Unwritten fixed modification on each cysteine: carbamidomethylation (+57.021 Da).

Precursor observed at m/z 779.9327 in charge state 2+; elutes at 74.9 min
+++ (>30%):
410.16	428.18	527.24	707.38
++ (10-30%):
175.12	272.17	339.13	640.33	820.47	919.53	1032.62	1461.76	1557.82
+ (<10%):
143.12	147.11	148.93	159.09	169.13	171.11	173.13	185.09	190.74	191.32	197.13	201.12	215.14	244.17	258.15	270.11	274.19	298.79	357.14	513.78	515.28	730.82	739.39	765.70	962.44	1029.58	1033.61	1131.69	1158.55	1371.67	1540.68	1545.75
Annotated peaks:
143.12	int. AV-CO
171.11	int. AV
175.12	y1
185.09	int. PS
258.15	int. SAV
270.11	b3
272.17	y2
339.13	b4-H2O
357.14	b4
410.16	b5-H2O
428.18	b5
527.24	b6
640.33	b7
707.38	y7
739.39	b8
820.47	y8
919.53	y9
1032.62	y10
1131.69	y11
Top candidate: [Delta:H(2)C(2)]-AGDSAVLVLPPSPGPR
Chance of being right: 90%
Could also be: none
Modifications: an acetaldehyde adduct on the N-terminus | Monoisotopic mass: 1557.8515 Da | Error: -0.4 ppm | Matched intensity: 76% | Backbone bonds with an ion: 9 of 15

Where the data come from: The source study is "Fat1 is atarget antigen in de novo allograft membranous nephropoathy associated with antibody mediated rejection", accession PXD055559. Sample from Homo sapiens. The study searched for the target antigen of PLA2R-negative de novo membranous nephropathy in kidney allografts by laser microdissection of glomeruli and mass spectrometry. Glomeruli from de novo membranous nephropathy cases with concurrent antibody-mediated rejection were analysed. Experimental condition: material: kidney allograft glomeruli (laser-microdissected, FFPE). Cleaved with trypsin. For these measurements the instrument was Q Exactive.